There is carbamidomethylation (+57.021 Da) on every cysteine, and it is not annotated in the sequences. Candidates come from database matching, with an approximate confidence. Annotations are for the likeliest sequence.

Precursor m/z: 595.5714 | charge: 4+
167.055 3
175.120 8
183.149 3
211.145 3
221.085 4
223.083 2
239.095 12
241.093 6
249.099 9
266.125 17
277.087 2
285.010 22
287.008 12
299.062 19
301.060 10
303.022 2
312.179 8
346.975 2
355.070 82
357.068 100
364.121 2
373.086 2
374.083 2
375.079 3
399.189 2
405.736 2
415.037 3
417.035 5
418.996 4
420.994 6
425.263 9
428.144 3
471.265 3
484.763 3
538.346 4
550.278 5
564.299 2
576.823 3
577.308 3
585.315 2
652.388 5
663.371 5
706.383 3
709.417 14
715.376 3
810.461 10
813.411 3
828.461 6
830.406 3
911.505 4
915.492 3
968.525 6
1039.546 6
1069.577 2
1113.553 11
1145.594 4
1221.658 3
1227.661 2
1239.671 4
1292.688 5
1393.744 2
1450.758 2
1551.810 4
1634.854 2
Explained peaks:
| m/z | ion |
|---|---|
| 175.12 | y1+ |
| 312.18 | y2+ |
| 425.26 | y3+ |
| 538.35 | y4+ |
| 652.39 | y5+ |
| 709.42 | y6+ |
| 810.46 | y7+ |
| 405.74 | y7++ |
| 911.51 | y8+ |
| 1069.58 | y10+ |
| 1227.66 | y12+ |
| 471.27 | y14+++ |
| 266.13 | b2+ |
| 968.53 | b8+ |
| 484.76 | b8++ |
| 1039.55 | b9+ |
| 576.82 | b10++ |
| 1239.67 | b11+ |
| 706.38 | b13++ |
| 249.10 | b2-NH3+ |
| 1221.66 | b11-H2O+ |
| 1292.69 | b12-H2O+ |
| 1393.74 | b13-H2O+ |
| 1450.76 | b14-H2O+ |
| 1551.81 | b15-H2O+ |
First choice: HQPLLQNHALSATGTTGNLIHR (confidence 99%)
PTMs: none
Formula: C102H167N35O31
Explained intensity: 27%
Bond coverage: 15 of 21
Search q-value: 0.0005
Protein match: Methylglyoxal synthase (mgsA, A0A7H8UJ98)
Protein's organism: Enterobacter cloacae
Neutral mass: 2378.256 Da

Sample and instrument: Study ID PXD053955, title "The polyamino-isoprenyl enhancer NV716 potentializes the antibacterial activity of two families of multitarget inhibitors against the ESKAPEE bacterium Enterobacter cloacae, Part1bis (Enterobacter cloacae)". The biological material was derived from Enterobacter cloacae. The study tests whether the membrane-permeabilizing enhancer NV716 lets oxadiazolone (OX) and cyclipostin/cyclophostin (CyC) inhibitors act on Enterobacter cloacae. It identifies their protein targets by click-chemistry activity-based protein profiling. Cultures were treated with alkyne probes iBPyneOX or CyC32yne plus NV716, or DMSO plus NV716 as the control. Biotin-clicked proteins were enriched on streptavidin and compared by label-free quantification. Sample details: strain: ATCC 23355; material: cell lysate; extract: streptavidin enrichment of click-labelled proteins. Cleaved with trypsin. The data come from Q Exactive Plus. Fragment peaks have been charge-reduced to 1+ wherever their charge could be determined.